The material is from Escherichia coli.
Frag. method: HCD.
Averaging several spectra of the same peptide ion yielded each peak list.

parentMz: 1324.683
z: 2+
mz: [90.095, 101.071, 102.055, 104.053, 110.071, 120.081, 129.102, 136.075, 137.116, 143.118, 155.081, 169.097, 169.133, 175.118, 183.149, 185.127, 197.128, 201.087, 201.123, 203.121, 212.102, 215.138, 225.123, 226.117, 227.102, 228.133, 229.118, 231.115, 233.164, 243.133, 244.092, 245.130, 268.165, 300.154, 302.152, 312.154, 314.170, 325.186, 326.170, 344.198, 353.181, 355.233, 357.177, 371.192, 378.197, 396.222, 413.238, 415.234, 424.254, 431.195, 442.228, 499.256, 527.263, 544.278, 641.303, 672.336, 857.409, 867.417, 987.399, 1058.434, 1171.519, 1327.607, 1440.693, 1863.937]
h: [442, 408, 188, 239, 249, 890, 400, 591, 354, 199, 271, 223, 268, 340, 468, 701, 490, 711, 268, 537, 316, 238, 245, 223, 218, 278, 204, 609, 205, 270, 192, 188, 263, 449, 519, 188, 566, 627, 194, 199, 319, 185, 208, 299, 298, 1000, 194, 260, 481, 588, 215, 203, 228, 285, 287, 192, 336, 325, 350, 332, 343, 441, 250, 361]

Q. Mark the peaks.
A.
185.13,y1 +R[Label:13C(6)15N(4)]
396.22,y4 +PGG
527.26,y5 +M
641.30,y6 +N
987.40,y9 +GC[Carbamidomethyl]E
1058.43,y10 +A
1171.52,y11 +L
1327.61,y13 +GV
1440.69,y14 +I
1863.94,y18
231.12,b2 +MV
302.15,b3 +A
431.20,b4 +E
544.28,b5 +L
672.34,b6 +Q
225.12,y2-NH3
203.12,a2
212.10,int. PGG
300.15,int. VAE
314.17,int. AEL
325.19,int. PIN
353.18,int. ELQ-H2O
355.23,int. LQL
371.19,int. ELQ
413.24,int. VAEL
424.25,int. PINV
442.23,int. AELQ
101.07,immonium Q
102.06,immonium E
104.05,immonium M

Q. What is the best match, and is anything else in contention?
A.
  MVAELQLPINVIGVLAGC[Carbamidomethyl]ENMPGGR[Label:13C(6)15N(4)], 99%